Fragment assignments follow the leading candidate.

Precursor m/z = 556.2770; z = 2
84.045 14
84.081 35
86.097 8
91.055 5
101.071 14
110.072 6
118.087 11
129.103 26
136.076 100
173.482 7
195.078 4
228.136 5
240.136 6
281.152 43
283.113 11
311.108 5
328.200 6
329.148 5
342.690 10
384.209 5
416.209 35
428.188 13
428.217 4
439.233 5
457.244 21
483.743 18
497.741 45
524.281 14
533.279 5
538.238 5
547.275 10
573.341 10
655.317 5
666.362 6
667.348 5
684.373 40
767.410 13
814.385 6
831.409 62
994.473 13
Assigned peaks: 118.087 [y1+], 281.152 [y2+], 428.188 [y3+], 655.317 [y5+], 328.200 [b3+], 457.244 [b4+], 684.373 [b6+], 342.690 [b6++], 831.409 [b7+], 416.209 [b7++], 994.473 [b8+], 497.741 [b8++], 538.238 [y4-H2O+], 240.136 [b2-NH3+], 439.233 [b4-H2O+], 666.362 [b6-H2O+], 667.348 [b6-NH3+], 767.410 [b7-CH4SO+], 814.385 [b7-NH3+], 524.281 [prec-CH4SO++], 547.275 [prec-H2O++], 228.136 [VQ internal], 283.113 [M(+15.99)Y-CO internal], 311.108 [M(+15.99)Y internal], 329.148 [QAE internal], 428.217 [QAEV internal], 84.045 [immonium E-H2O], 84.081 [immonium K-NH3], 101.071 [immonium Q], 136.076 [immonium Y]
Proposed sequence: KQAEVQM(+15.99)YV
Posterior probability: 99%
Modifications: oxidation on M7
Molecular formula: C48H78N12O16S
Error: +1.3 ppm
Share of listed intensity explained: 86%
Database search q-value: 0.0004
Source protein: Procollagen galactosyltransferase 1 (COLGALT1, Q8NBJ5)
Location: 274-282
Organism: Homo sapiens
Measured neutral mass: 1110.539 Da

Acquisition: The sample was prepared from Homo sapiens. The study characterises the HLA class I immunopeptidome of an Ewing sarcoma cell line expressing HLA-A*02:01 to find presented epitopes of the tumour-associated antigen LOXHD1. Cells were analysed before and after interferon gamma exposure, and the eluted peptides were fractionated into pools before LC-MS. Sample conditions: run type: fraction series; strain: SK-N-MC expressing HLA-A*02:01; material: cells; health: Ewing sarcoma; treatment: interferon gamma; dose: 100 IU/mL; time: 24 h; extract: HLA class I peptides (bb7.2 immunoprecipitation); fraction: 7. The workflow contained no protease digestion step. Measured on Orbitrap Fusion (HCD).